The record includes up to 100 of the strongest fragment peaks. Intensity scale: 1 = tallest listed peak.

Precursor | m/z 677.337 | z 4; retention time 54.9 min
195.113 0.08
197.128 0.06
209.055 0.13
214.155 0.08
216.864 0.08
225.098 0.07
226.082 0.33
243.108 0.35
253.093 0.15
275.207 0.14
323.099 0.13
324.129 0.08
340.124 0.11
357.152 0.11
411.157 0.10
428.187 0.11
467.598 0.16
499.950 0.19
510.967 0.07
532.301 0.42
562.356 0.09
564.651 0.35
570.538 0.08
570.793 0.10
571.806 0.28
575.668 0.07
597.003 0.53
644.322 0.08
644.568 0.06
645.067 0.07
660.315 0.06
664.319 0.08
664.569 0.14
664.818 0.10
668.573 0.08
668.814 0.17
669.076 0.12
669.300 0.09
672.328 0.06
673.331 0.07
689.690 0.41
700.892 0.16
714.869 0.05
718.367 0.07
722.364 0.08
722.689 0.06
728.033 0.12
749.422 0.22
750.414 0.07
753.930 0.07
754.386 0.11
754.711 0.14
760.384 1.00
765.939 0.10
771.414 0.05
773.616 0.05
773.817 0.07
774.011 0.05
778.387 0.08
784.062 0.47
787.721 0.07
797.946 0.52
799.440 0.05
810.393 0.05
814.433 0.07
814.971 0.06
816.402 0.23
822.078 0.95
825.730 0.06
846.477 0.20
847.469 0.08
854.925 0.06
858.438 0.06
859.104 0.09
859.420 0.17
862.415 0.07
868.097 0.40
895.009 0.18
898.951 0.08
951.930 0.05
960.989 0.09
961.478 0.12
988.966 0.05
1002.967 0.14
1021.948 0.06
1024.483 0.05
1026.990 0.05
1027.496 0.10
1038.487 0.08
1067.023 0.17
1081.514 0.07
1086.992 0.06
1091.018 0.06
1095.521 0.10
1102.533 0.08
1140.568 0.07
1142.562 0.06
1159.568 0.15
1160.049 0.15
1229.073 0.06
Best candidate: NQNAPDNRPEENFFSRLDSSLKK
Confidence: 0.90
Calculated mass: 2705.3158 Da
Intensity explained: 30%
Backbone bonds with an ion: 7 of 22
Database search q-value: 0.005
Protein match: Regulator of nonsense transcripts 2 (Upf2, A2AT37)
Protein positions: 147-169
Observed mass: 2705.319 Da
Labelled peaks: 225.098 = b2-18; 226.082 = b2-17; 243.108 = b2; 275.207 = y2; 340.124 = b3-17; 357.152 = b3; 411.157 = b4-17; 428.187 = b4; 562.356 = y5; 689.690 = y17^3; 728.033 = y18^3; 760.384 = y19^3; 784.062 = y20^3; 822.078 = y21^3

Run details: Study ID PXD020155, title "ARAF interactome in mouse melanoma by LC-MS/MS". Material from Mus musculus was analysed. Sample details: strain: NRAS-mutated mouse melanoma cells; material: cultured melanoma cells; medium: HAM F-12 with 10% fetal bovine serum; extract: anti-ARAF immunoprecipitation, on-bead tryptic digest. The protease here was trypsin. The peptide ions were fragmented by HCD; the mass spectrometer was Q Exactive HF-X.